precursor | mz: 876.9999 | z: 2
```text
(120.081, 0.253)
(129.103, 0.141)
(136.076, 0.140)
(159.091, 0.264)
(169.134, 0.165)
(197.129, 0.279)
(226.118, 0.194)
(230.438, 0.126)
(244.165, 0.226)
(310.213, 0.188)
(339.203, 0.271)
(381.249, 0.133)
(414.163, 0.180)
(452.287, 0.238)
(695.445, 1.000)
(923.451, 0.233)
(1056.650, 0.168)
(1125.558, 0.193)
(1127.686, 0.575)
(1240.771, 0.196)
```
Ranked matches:
1. DSNPVLAFTIPQLLPK, 90%
Theoretical neutral mass: 1751.9822 Da | Matched intensity: 81% | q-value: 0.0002 | Protein match: Uncharacterized protein (LOC101251665, A0A3Q7JD55) | Neutral mass: 1751.985 Da
Peak assignments: 695.445: y_6 | 1127.686: y_10 | 197.129: internal-PV | 339.203: internal-IPQ | 120.081: imm. F | 452.287: internal-IPQL | 244.165: y_2 | 1240.771: y_11 | 226.118: internal-PQ | 310.213: internal-PVL | 414.163: b_4 | 1056.650: y_9 | 169.134: internal-PV-CO | 129.103: y_1-H2O | 381.249: internal-PVLA

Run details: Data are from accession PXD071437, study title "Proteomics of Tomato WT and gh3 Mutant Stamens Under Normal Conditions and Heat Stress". Sample: Solanum lycopersicum. Sample details: strain: Micro-Tom; material: stamens from 10 mm floral buds. The protease used was trypsin. Acquisition instrument: Q Exactive.